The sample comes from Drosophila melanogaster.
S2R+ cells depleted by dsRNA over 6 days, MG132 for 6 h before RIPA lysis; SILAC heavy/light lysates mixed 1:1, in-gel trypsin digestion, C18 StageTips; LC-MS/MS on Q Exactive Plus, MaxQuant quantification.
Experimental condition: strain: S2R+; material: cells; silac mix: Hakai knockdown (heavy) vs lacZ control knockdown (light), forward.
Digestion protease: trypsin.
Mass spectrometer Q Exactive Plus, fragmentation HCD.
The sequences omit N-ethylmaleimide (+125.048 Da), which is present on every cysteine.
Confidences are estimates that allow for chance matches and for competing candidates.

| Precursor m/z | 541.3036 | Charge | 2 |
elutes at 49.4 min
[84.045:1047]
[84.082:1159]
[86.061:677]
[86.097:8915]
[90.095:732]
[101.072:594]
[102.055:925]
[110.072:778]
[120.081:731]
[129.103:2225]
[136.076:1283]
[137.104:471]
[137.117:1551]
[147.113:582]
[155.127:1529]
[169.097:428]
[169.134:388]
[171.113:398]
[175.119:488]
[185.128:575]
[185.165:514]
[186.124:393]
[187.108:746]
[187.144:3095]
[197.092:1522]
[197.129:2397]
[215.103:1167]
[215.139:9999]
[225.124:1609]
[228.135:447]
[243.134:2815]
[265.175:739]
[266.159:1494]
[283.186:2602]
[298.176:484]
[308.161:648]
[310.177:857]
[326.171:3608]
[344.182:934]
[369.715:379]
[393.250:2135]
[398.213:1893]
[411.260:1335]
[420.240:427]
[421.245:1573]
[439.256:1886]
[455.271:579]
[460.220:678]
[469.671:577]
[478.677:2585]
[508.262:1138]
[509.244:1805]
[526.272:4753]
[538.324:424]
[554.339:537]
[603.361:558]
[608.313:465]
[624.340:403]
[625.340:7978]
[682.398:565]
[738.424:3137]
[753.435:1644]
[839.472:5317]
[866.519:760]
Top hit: ELTLVQDQK(+8) (prob. 0.99)
Modifications: a heavy SILAC label on K9 | Chemical formula: C40[13C]6H80N10[15N]2O17 | Error: +1.9 ppm | Explained intensity: 65% | Residues the ladder does not order: E1-L2
Annotated peaks:
y(1) 155.127
y(2) 283.186
y(3) 398.213
y(4) 526.272
y(5) 625.340
y(6) 738.424
y(6)(2+) 369.715
y(7) 839.472
y(7)(2+) 420.240
b(2) 243.134
b(3) 344.182
y(1)-H2O 137.117
y(2)-H2O 265.175
y(2)-NH3 266.159
y(4)-H2O 508.262
y(4)-NH3 509.244
y(5)-NH3 608.313
b(2)-H2O 225.124
b(3)-H2O 326.171
b(4)-H2O 439.256
b(5)-H2O 538.324
a(1) 102.055
a(2) 215.139
int(VQ) 228.135
imm. E-H2O 84.045
imm. L/I 86.097
imm. Q 101.072